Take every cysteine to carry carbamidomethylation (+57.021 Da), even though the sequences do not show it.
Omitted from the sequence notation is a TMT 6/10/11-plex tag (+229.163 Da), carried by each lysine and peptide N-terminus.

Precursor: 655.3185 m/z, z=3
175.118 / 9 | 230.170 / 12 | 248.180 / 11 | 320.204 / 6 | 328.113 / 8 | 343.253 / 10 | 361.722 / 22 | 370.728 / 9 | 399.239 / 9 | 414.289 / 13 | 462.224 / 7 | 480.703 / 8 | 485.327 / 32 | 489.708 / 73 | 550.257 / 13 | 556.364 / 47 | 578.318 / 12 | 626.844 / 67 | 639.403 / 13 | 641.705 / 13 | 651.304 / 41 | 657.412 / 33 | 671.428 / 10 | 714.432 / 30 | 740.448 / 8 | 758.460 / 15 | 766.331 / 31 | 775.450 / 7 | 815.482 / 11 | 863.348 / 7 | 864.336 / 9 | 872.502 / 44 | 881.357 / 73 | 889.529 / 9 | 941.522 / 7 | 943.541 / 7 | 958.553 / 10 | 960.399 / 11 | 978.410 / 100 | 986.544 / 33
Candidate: IAAATTGGNPN(+0.98)DTSNSSR
Posterior probability: 0.98
Mass error: -5.5 ppm
Explained intensity: 74%
Bond coverage: 14 of 17
Protein: 3-hydroxybutyryl-CoA dehydrogenase-like protein (CTHT_0029120, G0S824)
Protein positions: 153-170
Species: Chaetomium thermophilum
Neutral mass: 1962.934 Da
Order not fixed by the main ion series: S14-S17
Explained peaks: 978.410 is y9, 881.357 is y8, 489.708 is y9++, 556.364 is b4, 872.502 is b8, 651.304 is y6, 657.412 is b5, 986.544 is b9, 485.327 is b3, 766.331 is y7, 758.460 is b6, 639.403 is b5-H2O, 550.257 is y5, 414.289 is b2, 230.170 is whole tag, 960.399 is y9-H2O, 815.482 is b7, 958.553 is a9, 343.253 is b1, 864.336 is y8-NH3, 175.118 is y1, 480.703 is y9-H2O++, 328.113 is internal-PN(+0.98)D, 740.448 is b6-H2O, 863.348 is y8-H2O

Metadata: The biological material was derived from Thermochaetoides thermophila. Recorded for this sample: strain: CGMCC 3.17990; material: mycelium; medium: CCM medium; time: 3 days growth; temperature: 30, 50 and 55 °C mixed in one TMT set; fraction: 8. Proteins were proteolysed with trypsin. How were the spectra acquired? On Q Exactive Plus, using HCD.